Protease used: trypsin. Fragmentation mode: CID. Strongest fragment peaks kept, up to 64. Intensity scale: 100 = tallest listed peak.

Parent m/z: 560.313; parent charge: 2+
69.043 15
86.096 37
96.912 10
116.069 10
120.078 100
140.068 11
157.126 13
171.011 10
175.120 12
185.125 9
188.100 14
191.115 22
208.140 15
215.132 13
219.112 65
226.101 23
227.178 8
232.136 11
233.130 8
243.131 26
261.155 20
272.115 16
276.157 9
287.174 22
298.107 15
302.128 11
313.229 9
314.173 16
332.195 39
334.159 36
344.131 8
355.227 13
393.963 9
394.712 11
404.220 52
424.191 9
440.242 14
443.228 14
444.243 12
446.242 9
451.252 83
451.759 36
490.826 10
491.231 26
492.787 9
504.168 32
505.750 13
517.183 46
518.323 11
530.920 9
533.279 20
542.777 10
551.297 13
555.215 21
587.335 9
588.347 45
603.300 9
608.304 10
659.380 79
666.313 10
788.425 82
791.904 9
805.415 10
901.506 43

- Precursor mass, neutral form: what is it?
  Using (m/z − 1.00728) × 2, the mass is 1118.611 Da.

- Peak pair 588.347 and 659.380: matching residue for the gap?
  The spacing of 71.033 matches alanine (A), whose residue mass is 71.037.

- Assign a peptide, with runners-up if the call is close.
  * FALEAALQTR - 99%

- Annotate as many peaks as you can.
  86.096: Imm-L/I; 120.078: Imm-F; 175.120: y1; 191.115: a2; 219.112: b2; 243.131: internal LE; 314.173: internal ALE; 332.195: b3; 394.712: y7^2; 404.220: y3; 443.228: b4-H2O; 451.252: y8^2; 551.297: prec-H2O^2; 588.347: y5; 659.380: y6; 788.425: y7; 901.506: y8

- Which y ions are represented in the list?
  y1, y3, y5, y6, y7 and y8.

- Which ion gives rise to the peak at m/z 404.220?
  You are looking at y3 at m/z 404.220, which corresponds to the last 3 residues (QTR), charge 1+.

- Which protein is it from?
  Electron transfer flavoprotein beta subunit (etfB2, I3R857), residues 41 to 50 (not unique: other genes encoding it, 2).